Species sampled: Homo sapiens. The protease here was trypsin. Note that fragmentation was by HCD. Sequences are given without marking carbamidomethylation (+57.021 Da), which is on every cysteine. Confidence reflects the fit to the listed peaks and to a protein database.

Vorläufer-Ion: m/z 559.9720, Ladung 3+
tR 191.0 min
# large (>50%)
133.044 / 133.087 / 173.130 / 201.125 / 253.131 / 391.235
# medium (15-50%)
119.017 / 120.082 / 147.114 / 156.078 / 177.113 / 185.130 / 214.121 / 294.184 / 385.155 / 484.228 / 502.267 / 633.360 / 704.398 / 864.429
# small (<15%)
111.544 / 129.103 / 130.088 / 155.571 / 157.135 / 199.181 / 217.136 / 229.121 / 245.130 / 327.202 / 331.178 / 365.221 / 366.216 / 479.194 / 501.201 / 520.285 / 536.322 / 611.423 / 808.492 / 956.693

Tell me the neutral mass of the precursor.
Evaluating 3 × (m/z − 1.00728) gives 1676.894 Da.

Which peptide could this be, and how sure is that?
TVVNISSLCALQ[Deamidated]PFK (high)

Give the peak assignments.
120.082 [imm(F)] | 129.103 [y1-H2O] | 130.088 [y1-NH3] | 133.044 [imm(C(cam))] | 147.114 [y1] | 157.135 [int(AL-CO)] | 173.130 [a2] | 185.130 [int(AL)] | 201.125 [b2] | 214.121 [int(VN)] | 217.136 [int(PF-CO)] | 245.130 [int(PF)] | 294.184 [y2] | 327.202 [int(VNI)] | 391.235 [y3] | 502.267 [y4-H2O] | 520.285 [y4] | 633.360 [y5] | 704.398 [y6] | 864.429 [y7]

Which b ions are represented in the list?
b2.